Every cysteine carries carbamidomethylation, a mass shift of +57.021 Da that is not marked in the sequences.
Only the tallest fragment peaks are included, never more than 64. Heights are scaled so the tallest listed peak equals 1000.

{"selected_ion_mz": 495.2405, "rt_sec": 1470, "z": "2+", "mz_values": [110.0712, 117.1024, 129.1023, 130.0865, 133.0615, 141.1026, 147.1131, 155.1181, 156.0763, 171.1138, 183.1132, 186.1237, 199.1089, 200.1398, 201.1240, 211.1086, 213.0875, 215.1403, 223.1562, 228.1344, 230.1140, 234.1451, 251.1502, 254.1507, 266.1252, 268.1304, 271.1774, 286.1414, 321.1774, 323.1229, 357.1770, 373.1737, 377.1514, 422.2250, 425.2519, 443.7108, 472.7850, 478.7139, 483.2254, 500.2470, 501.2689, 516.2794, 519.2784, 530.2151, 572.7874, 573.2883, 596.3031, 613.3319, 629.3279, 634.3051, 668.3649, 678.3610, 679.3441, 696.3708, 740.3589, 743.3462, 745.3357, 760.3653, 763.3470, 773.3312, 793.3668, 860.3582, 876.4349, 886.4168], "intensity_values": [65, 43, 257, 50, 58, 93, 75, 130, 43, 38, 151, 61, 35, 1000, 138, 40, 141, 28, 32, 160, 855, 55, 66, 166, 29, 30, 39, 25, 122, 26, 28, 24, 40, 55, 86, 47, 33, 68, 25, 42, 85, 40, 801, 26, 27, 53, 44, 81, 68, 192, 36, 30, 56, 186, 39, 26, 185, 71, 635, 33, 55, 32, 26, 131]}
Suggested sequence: GKENALM(+15.99)PN (99%)
Mass error: +1.7 ppm
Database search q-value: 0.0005
Species: Danio rerio
Neutral mass: 988.466 Da
Peak identities: y2 230.1140; b7-CH4SO 696.3708; y2-NH3 213.0875; b6 613.3319; b7 760.3653; b2 186.1237; y1 133.0615; b6-NH3 596.3031; b5 500.2470; y3 377.1514; y7-CH4SO 740.3589; b7-NH3 743.3462; b5-NH3 483.2254

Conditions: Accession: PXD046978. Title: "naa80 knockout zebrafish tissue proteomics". The sample material stems from Danio rerio. Conditions of this sample: material: gut; genotype: wild type. For digestion, trypsin was used. The measurements used Orbitrap Exploris 480 as the mass spectrometer and HCD for fragmentation.